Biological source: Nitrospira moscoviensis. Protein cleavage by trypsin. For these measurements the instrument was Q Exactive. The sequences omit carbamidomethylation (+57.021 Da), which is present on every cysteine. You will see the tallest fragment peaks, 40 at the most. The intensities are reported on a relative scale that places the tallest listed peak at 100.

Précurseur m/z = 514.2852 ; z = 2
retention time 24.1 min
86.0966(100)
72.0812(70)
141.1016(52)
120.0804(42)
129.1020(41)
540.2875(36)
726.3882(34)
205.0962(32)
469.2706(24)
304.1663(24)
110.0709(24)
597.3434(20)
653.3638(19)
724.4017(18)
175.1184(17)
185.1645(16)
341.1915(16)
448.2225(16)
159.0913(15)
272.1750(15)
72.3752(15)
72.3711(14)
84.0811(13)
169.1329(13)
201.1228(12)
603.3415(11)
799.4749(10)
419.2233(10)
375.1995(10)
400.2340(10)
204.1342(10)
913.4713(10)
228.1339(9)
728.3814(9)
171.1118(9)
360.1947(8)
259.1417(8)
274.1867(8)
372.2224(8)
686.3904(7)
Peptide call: FGVAIAGAHGK, probability 99%
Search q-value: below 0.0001
Species: Nitrospira moscoviensis
Neutral mass: 1026.556 Da
Residues the ladder does not order: F1-G2, A6-A8, G10-K11
Identified fragments:
86.0966 imm L/I
72.0812 imm V
120.0804 imm F
129.1020 y1-H2O
540.2875 y6
205.0962 b2
304.1663 b3
110.0709 imm H
653.3638 y7
724.4017 y8
341.1915 y3
84.0811 imm K-NH3
375.1995 b4
204.1342 y2
228.1339 int GVA
171.1118 int VA